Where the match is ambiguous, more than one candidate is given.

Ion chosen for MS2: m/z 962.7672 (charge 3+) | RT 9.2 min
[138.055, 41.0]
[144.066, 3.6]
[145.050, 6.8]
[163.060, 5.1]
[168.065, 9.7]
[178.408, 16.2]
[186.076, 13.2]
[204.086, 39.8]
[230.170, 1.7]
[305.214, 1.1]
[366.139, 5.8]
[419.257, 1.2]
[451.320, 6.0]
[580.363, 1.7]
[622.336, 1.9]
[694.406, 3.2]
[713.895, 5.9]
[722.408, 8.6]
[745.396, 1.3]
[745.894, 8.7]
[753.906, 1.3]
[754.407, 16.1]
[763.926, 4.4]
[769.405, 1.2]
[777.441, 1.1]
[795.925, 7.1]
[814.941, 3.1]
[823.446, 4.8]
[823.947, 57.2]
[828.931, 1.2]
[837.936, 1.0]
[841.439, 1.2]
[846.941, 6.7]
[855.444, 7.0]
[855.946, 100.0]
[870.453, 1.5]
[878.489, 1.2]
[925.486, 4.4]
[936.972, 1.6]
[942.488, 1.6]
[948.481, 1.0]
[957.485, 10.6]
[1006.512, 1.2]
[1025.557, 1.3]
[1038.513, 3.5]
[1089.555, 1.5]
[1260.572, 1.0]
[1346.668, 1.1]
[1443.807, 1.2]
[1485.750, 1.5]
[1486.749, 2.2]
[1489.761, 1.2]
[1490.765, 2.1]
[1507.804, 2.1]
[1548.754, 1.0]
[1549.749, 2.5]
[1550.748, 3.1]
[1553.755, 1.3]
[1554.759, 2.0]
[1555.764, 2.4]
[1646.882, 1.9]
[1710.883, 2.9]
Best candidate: [TMTpro]-N[Glycan:HexNAc2Hex6]FTM[Oxidation]NEK[TMTpro], high, 90%
PTMs: a TMTpro tag on the N-terminus, an N-glycan of composition HexNAc2Hex6 on N1, oxidation on M4 and a TMTpro tag on K7
Calculated mass: 2885.2754 Da
Share of listed intensity explained: 59%
Cleavages seen: 6 of 6
From protein: Gamma-glutamyl hydrolase (GGH, Q92820)
Labelled peaks: Y1^2 855.946; oxonium HexNAc fragment 138.055; oxonium HexNAc 204.086; Y0^2 754.407; oxonium HexNAc-H2O 186.076; Y2^2 957.485; oxonium HexNAc-2H2O 168.065; y1 451.320; oxonium HexHexNAc 366.139; oxonium HexNAc fragment 144.066; Y3^2 1038.513; y3 694.406; Y1 1710.883; Y0 1507.804; y2 580.363; y5 942.488; y6 1089.555; y6-CH4SO 1025.557; y5-CH4SO 878.489; b1 419.257; y4 841.439; tag ion 305.214; y4-CH4SO 777.441

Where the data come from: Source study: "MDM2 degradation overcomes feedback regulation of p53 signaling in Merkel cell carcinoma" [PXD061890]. The sample comes from Homo sapiens. Digestion protease: trypsin. Setup: Orbitrap Fusion Lumos, HCD.